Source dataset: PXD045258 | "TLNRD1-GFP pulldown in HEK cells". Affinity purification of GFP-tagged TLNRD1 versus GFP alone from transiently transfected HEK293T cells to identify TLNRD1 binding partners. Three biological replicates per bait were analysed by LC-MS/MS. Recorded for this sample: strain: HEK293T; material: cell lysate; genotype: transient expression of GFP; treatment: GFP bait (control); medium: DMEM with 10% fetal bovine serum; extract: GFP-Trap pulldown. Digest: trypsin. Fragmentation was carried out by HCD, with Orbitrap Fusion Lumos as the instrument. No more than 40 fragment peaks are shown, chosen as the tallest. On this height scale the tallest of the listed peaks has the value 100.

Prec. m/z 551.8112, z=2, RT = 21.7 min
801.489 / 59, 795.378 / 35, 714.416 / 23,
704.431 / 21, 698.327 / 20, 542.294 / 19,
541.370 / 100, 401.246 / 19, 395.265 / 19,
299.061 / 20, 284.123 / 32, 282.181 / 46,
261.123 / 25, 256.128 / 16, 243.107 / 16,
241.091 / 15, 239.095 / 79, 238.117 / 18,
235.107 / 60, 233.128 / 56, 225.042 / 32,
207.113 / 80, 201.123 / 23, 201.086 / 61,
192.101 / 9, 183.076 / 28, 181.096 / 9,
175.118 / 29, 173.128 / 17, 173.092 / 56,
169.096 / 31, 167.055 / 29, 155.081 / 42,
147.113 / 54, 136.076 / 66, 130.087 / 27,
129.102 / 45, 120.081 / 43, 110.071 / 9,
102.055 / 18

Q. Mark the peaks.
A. [(541.370, "y5"), (136.076, "Y immonium"), (201.086, "b2"), (801.489, "y7"), (173.092, "a2"), (147.113, "y1"), (282.181, "internal PAL"), (129.102, "y1-H2O"), (284.123, "b3-H2O"), (183.076, "b2-H2O"), (130.087, "y1-NH3"), (704.431, "y6"), (401.246, "y7 2+"), (395.265, "internal PALI"), (542.294, "internal PYPAL"), (102.055, "a1")]

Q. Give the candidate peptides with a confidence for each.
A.
1. EATPYPALIK (99%)